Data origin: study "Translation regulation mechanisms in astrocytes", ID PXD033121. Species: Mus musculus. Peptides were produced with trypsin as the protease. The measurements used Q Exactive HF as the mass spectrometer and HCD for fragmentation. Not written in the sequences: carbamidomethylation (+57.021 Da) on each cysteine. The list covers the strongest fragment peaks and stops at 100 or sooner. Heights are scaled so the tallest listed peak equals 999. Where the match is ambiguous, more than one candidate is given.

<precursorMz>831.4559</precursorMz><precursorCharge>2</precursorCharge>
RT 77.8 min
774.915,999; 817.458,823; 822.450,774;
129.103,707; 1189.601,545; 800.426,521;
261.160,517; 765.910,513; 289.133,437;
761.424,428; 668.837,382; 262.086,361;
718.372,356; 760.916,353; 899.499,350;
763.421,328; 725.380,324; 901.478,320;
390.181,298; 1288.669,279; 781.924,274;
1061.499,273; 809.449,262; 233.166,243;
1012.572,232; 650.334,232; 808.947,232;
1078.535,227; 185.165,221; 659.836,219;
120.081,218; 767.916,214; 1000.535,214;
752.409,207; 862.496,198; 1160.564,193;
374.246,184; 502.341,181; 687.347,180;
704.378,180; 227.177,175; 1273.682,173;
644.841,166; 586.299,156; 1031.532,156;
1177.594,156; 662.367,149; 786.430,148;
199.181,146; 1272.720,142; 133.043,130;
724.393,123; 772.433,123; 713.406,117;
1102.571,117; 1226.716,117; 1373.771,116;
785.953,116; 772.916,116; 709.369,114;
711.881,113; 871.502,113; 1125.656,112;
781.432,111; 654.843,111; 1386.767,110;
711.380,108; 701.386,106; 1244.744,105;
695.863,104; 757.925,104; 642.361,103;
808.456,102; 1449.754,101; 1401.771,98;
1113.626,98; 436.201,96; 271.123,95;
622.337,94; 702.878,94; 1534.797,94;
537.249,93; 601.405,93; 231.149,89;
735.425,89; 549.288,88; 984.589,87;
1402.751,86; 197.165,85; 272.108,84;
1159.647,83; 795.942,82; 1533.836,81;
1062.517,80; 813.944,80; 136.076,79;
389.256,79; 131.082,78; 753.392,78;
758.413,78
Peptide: not identified